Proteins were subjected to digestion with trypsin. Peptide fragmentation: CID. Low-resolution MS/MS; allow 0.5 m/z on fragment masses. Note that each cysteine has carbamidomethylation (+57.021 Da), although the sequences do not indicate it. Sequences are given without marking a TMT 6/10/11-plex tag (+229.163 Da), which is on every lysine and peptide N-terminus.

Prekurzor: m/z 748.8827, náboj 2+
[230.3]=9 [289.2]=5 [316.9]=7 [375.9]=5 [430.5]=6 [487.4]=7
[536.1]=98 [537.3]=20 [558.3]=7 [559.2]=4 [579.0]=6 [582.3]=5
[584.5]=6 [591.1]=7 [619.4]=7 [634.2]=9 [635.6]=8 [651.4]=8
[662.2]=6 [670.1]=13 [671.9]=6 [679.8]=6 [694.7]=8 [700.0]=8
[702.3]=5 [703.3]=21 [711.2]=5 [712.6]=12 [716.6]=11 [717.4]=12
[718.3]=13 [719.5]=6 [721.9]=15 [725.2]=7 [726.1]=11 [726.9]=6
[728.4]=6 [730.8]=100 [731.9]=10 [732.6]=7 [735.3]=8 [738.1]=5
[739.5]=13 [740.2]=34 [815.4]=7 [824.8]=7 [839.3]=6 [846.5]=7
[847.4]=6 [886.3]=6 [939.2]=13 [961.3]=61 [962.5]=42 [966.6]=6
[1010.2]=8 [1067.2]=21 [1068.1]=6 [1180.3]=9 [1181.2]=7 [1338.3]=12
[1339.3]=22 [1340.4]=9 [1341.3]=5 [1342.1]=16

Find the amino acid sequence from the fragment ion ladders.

Since the precursor at m/z 748.8827 has charge 2+, its neutral mass is 1495.751 Da.

Beginning at water plus a proton (19.018), read the y ions from the C-terminus:
y1 375.9: +356.9 = K(+229.16)
y2 536.1: +160.2 = C(+57.02)
y? 939.2: +403.1 = a gap (residues unknown)
y? 1010.2: +71.0 = A
y? 1067.2: +57.0 = G
y? 1180.3: +113.1 = L/I
Going from the last y ion to the whole peptide (MH+): 316.5 = S with the terminal +229.16

Here is the b series, read from the N-terminus and starting from a proton (1.007):
b1 316.9: +315.9 = S with the terminal +229.16
b? 558.3: +241.4 = perhaps L/I + Q (order unknown)
b? 718.3: +160.0 = C(+57.02)
b? 961.3: +243.0 = perhaps D + Q, or E + N, or G + W, or R + S (order unknown)
Subtract the last b ion from the whole peptide (MH+, less water): 517.4 = perhaps C(+57.02) + K(+229.16) (order unknown)

From these steps alone: SLGAC<243.0>CK. Mass does not tell L from I, so L stands for either.

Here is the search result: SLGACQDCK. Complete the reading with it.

The gap of 243.0 is QD, calculated 243.086.
Calculated mass 1495.753 Da; observed 1495.751 Da.

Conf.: 0.99
Assignments:
| m/z | ion |
|---|---|
| 375.9 | y1 +K |
| 536.1 | y2 +C |
| 939.2 | y5 +CQD |
| 1010.2 | y6 +A |
| 1067.2 | y7 +G |
| 1180.3 | y8 +L |
| 316.9 | b1 +S |
| 558.3 | b4 +LGA |
| 718.3 | b5 +C |
| 961.3 | b7 +QD |
| 634.2 | y3-NH3 |
| 289.2 | a1 |
| 739.5 | precursor-H2O^2 |
| 537.3 | y2 M+1 |
| 962.5 | b7 M+1 |
| 1068.1 | y7 M+1 |
| 1181.2 | y8 M+1 |